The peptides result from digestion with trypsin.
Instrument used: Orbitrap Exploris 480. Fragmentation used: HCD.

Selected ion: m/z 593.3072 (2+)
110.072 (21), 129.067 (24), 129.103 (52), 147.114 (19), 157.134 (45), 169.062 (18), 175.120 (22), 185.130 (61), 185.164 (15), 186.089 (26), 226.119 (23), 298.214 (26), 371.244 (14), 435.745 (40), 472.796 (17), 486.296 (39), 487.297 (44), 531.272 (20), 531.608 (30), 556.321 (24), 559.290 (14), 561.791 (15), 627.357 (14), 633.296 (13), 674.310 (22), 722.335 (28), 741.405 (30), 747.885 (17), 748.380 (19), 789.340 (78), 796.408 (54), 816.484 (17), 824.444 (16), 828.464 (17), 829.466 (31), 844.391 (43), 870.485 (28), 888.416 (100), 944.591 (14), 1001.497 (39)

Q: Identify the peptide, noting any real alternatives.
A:
1) ALIVDDESPAR 90%

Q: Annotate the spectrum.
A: y8 888.416, y7 789.340, b2 185.130, a2 157.134, y9 1001.497, b3 298.214, y1 175.120, y6 674.310, y5 559.290

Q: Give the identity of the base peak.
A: m/z 888.416 = y8; the last 8 residues (VDDESPAR), charge 1+.

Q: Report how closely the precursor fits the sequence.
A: Since the calculated m/z is 593.3091, the error works out to -3.3 ppm.

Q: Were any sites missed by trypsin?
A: There are none.